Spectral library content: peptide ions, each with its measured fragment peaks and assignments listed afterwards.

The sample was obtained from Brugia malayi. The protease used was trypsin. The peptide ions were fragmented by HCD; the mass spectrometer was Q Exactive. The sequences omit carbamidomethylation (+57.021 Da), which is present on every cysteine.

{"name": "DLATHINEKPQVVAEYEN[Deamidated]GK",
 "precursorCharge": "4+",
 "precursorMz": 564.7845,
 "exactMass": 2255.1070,
 "mz": [102.0552, 104.0530, 110.0714, 115.0867, 120.0808, 127.1229, 129.1021, 130.0861, 136.0755, 138.0911, 141.1020, 147.1125, 155.1176, 156.1017, 171.1125, 173.0917, 175.1186, 183.1125, 183.1490, 186.1232, 195.1126, 201.0868, 201.1230, 204.1339, 211.1438, 223.1550, 226.1182, 229.1179, 232.1397, 239.1134, 240.1336, 247.1073, 248.1137, 251.1494, 261.0895, 265.1176, 274.1316, 292.1403, 300.1546, 305.1813, 310.1505, 310.2116, 312.1548, 319.1604, 325.1863, 364.2381, 383.1910, 416.2607, 418.2642, 430.1921, 448.2014, 529.3441, 611.2651, 619.3090, 644.3709, 673.8554, 676.6708, 727.4692, 740.3102, 745.4193, 811.3437, 816.4551, 910.4122, 945.4985],
 "intensity": [11, 16, 41, 14, 11, 9, 38, 13, 33, 5, 13, 13, 29, 9, 4, 8, 11, 30, 11, 6, 5, 7, 100, 35, 8, 10, 21, 16, 6, 8, 5, 5, 5, 6, 7, 6, 5, 5, 4, 5, 14, 7, 9, 19, 7, 4, 5, 9, 5, 6, 6, 10, 7, 7, 7, 5, 24, 21, 5, 9, 11, 9, 4, 9],
 "assignment": ["Imm-E", "", "Imm-H", "", "", "", "y1-H2O", "y1-NH3", "Imm-Y", "", "", "y1", "", "", "int(VA)", "int(AT)", "", "", "", "y2-H2O", "", "int(AE)", "a2", "y2", "", "int(HI-CO)", "int(PQ)", "b2", "", "int(TH)", "", "", "", "int(HI)", "", "", "", "int(ATH-H2O)", "b3", "", "int(ATH)", "", "", "y3", "int(PQV)", "", "", "", "", "y4-H2O", "y4", "", "y5", "y16^3+", "", "b12^2+", "y18^3+", "", "y6", "", "y7", "", "y8", ""]}
ID confidence: secure

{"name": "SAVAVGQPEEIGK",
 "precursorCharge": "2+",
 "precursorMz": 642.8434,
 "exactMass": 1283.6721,
 "mz": [101.0711, 102.0551, 110.0713, 120.0807, 129.0656, 129.1021, 130.0861, 131.0814, 136.0755, 143.1176, 147.1125, 157.0970, 159.0761, 166.0606, 169.0968, 171.1124, 175.1186, 178.1336, 181.0968, 185.0916, 186.0871, 186.1234, 187.1073, 197.1281, 199.1072, 204.1338, 209.0917, 213.1229, 223.1546, 226.1180, 227.1020, 234.1233, 240.1337, 241.0815, 242.1489, 244.1282, 251.1495, 258.1441, 259.0921, 284.1596, 285.1542, 301.1869, 311.1704, 317.2175, 328.1498, 329.1811, 338.1335, 341.1444, 356.1441, 400.2544, 410.2375, 428.2495, 441.2330, 446.2596, 469.2287, 556.2829, 556.7712, 648.2972, 672.3545, 783.3839, 800.4113, 857.4339, 956.5025, 1027.5391],
 "intensity": [12, 10, 35, 18, 9, 37, 16, 43, 14, 41, 20, 7, 64, 9, 6, 41, 9, 7, 6, 6, 11, 10, 6, 8, 30, 37, 8, 43, 8, 7, 62, 14, 17, 7, 6, 6, 28, 99, 10, 6, 7, 8, 23, 28, 6, 65, 9, 5, 80, 11, 7, 26, 12, 15, 18, 11, 20, 7, 79, 7, 8, 100, 34, 27],
 "assignment": ["Imm-Q", "Imm-E", "", "", "", "y1-H2O", "y1-NH3", "a2", "", "int(AV-CO)", "y1", "int(VG)", "b2", "", "", "int(AV)", "", "", "", "", "int(GQ)", "y2-H2O", "y2-NH3", "", "int(PE-CO)", "y2", "int(PE-H2O)", "", "", "int(QP)", "int(PE)", "", "b3-H2O", "int(EE-H2O)", "int(AVA)", "", "", "b3", "int(EE)", "", "int(VGQ)", "a4", "b4-H2O", "y3", "", "b4", "int(PEE-H2O)", "", "int(PEE)", "a5", "b5-H2O", "b5", "", "y4", "int(PEEI)", "", "", "", "y6", "y7-NH3", "y7", "y8", "y9", "y10"]}
ID confidence: secure

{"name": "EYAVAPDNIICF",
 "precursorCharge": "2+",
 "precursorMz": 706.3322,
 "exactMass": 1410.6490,
 "mz": [101.0711, 110.0712, 116.0165, 120.0806, 129.0657, 129.1020, 130.0647, 130.0859, 133.0428, 136.0753, 141.0652, 141.1020, 143.1176, 147.1123, 159.0912, 166.0858, 169.0965, 169.1331, 171.1123, 173.1278, 175.1186, 185.0915, 187.1071, 197.1279, 200.1389, 201.1229, 213.0862, 214.1543, 228.1335, 233.1641, 235.1069, 236.0731, 242.1490, 247.1072, 263.0840, 264.0680, 265.1176, 274.1206, 275.1013, 280.1106, 293.1120, 299.1342, 308.1056, 309.0898, 318.1432, 324.1908, 326.1158, 327.1295, 346.1377, 364.1489, 398.1653, 412.2174, 417.2117, 435.1848, 440.2128, 445.2061, 483.2543, 511.2511, 553.2952, 733.8611, 878.4072, 969.4523, 973.4540, 1086.5392],
 "intensity": [18, 29, 10, 100, 11, 20, 9, 15, 51, 75, 9, 22, 28, 13, 20, 27, 18, 17, 22, 11, 13, 19, 12, 20, 11, 13, 35, 17, 10, 12, 14, 14, 11, 24, 25, 23, 53, 13, 14, 16, 27, 13, 37, 23, 17, 10, 95, 70, 17, 36, 13, 28, 17, 11, 41, 19, 12, 19, 14, 10, 18, 10, 15, 11],
 "assignment": ["", "", "", "Imm-F", "", "", "", "", "Imm-C(cam)", "Imm-Y", "", "", "", "", "", "y1", "", "", "", "", "", "", "", "", "", "", "", "", "", "", "", "", "int(AVA)", "", "", "", "a2", "", "b2-H2O", "", "b2", "", "y2-H2O", "", "", "", "y2", "int(PDN)", "b3-H2O", "b3", "int(APDN)", "", "", "", "int(PDNI)", "b4-H2O", "", "", "int(PDNII)", "", "y7", "", "b9", "b10"]}
ID confidence: secure

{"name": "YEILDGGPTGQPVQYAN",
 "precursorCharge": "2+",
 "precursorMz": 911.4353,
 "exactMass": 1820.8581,
 "mz": [101.0711, 119.0491, 133.0605, 136.0754, 155.0811, 169.0602, 169.1331, 171.1124, 181.0966, 186.0868, 187.0709, 197.1281, 199.1072, 199.1800, 202.0859, 204.0974, 207.1124, 214.1544, 215.1386, 228.1339, 235.1070, 238.1179, 246.1231, 247.1072, 256.1283, 264.1336, 265.1176, 273.1548, 274.1177, 275.1021, 292.1283, 293.1123, 295.1396, 313.1495, 325.1861, 345.1545, 346.1390, 363.1654, 367.1607, 384.1870, 392.1555, 406.1959, 410.1661, 441.2084, 460.1827, 477.2079, 488.2489, 495.2188, 519.2800, 559.2861, 613.2551, 634.3081, 673.3259, 674.3127, 691.3391, 726.3397, 748.3497, 809.8901, 946.4490, 1003.4749, 1113.5183, 1131.5293, 1327.6469, 1455.7140],
 "intensity": [17, 7, 39, 100, 5, 4, 41, 12, 9, 6, 15, 23, 9, 4, 8, 21, 19, 5, 5, 6, 15, 8, 11, 15, 6, 13, 34, 7, 7, 5, 14, 59, 4, 4, 47, 5, 5, 11, 11, 13, 4, 19, 5, 5, 5, 7, 10, 10, 4, 9, 6, 4, 4, 5, 29, 4, 4, 6, 5, 4, 7, 28, 6, 6],
 "assignment": ["Imm-Q", "", "y1", "Imm-Y", "int(GP)", "", "int(PV-CO)", "int(PT-CO)", "int(PT-H2O)", "y2-H2O", "y2-NH3", "int(PV)", "int(PT)", "", "", "y2", "int(YA-CO)", "", "", "int(VQ)", "int(YA)", "int(GPT-H2O)", "", "", "int(GPT)", "int(QY-CO)", "a2", "", "", "b2-H2O", "int(QY)", "b2", "", "int(GGPT)", "int(QPV)", "", "", "int(QYA)", "y3", "int(PTGQ)", "", "b3", "", "", "", "y4-H2O", "int(PVQY)", "y4", "b4", "int(PVQYA)", "", "b5", "", "y6-NH3", "", "", "b7", "", "b9", "b10", "b11-H2O", "b11", "b13", "b14"]}
ID confidence: secure